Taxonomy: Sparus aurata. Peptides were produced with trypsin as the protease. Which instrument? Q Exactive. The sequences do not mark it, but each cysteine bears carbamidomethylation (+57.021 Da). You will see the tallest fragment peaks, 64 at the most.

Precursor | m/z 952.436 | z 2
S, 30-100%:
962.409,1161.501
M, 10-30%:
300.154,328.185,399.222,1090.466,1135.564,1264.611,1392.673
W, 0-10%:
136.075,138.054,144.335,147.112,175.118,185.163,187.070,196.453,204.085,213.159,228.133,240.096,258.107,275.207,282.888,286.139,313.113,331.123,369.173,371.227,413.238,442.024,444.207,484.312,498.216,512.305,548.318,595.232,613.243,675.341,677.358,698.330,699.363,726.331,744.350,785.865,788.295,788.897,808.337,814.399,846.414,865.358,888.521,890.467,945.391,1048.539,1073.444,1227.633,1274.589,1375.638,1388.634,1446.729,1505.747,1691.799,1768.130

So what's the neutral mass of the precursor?
The value is 1902.857 Da, the product of (m/z − 1.00728) and 2.

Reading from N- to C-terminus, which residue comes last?
Arginine [R].

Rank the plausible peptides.
GEISENIAQPGPNCFDR
Estimated confidence: high

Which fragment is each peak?
175.118 → y1 +R
808.337 → y6
865.358 → y7 +G
962.409 → y8 +P
1090.466 → y9 +Q
1161.501 → y10 +A
1274.589 → y11 +I
1388.634 → y12 +N
187.070 → b2 +GE
300.154 → b3 +I
945.391 → y8-NH3
1073.444 → y9-NH3
369.173 → b4-H2O
498.216 → b5-H2O
613.243 → b6-NH3
726.331 → b7-NH3
228.133 → NI internal
313.113 → SEN-H2O internal
331.123 → SEN internal
444.207 → ISEN internal

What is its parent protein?
Regulator of G-protein signaling 1 (RGS13, A0A671VPF3), residues 80 to 96.

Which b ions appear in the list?
b2 and b3.

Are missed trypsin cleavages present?
There are none.

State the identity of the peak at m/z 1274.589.
m/z: 1274.589 | Ion: y11 | Description: the last 11 residues (IAQPGPNCFDR), charge 1+